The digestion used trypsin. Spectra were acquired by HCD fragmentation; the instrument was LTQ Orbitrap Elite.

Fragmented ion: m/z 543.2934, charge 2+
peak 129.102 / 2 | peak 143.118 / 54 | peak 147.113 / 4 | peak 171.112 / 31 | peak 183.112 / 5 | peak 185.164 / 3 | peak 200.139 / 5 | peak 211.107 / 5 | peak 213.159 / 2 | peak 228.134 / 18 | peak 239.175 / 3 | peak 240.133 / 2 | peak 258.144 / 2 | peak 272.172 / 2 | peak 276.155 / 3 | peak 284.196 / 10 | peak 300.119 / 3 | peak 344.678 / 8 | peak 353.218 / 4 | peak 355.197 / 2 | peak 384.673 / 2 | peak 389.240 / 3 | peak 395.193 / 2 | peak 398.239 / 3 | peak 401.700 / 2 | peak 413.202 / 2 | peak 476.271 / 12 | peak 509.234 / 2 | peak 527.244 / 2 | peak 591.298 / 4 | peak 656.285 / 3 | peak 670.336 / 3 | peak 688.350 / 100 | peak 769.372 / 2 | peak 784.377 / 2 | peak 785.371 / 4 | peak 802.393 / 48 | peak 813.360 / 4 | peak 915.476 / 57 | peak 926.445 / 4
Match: AVLNPDSLEK
Confidence in the match: 0.99
Modified residues: none
Molecular formula: C47H80N12O17
Calculated mass: 1084.5764 Da
Error: -3.9 ppm
Bonds covered: 8 of 9
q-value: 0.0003
Residues the ladder does not order: A1-V2
Labelled peaks:
688.350 → y6
915.476 → y8
143.118 → a2
802.393 → y7
171.112 → b2
228.134 → internal-LN
476.271 → y4
284.196 → b3
344.678 → y6^2
200.139 → internal-LN-CO
785.371 → y7-NH3
591.298 → y5
147.113 → y1
670.336 → y6-H2O
276.155 → y2
398.239 → b4
300.119 → internal-PDS
185.164 → internal-VL-CO
389.240 → y3
784.377 → y7-H2O
413.202 → internal-PDSL
213.159 → internal-VL
129.102 → y1-H2O
258.144 → y2-H2O
401.700 → y7^2